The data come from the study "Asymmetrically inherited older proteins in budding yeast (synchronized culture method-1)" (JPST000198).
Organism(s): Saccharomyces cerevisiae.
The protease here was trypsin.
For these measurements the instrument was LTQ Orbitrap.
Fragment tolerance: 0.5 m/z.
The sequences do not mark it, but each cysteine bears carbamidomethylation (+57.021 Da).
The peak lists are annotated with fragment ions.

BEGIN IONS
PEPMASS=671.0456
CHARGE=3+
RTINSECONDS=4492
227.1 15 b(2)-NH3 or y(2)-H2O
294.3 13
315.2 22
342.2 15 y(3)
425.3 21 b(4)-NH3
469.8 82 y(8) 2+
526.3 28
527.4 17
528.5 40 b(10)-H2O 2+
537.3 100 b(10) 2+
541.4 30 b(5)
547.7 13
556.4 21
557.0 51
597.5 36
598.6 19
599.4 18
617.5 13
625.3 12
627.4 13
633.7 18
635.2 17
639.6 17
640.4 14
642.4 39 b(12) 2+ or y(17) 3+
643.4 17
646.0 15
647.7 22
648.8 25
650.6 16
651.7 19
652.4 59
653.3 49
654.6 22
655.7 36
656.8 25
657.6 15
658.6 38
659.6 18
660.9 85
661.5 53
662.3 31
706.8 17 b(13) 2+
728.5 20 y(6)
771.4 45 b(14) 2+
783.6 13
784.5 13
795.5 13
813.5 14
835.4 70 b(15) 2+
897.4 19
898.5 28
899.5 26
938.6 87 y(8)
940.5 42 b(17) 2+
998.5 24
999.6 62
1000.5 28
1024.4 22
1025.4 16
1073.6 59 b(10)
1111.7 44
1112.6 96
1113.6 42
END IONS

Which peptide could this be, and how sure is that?
SRPTVIYANAPIEEKPLI
Confidence: very high
Alternative assignments: none

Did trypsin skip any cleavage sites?
Zero missed sites.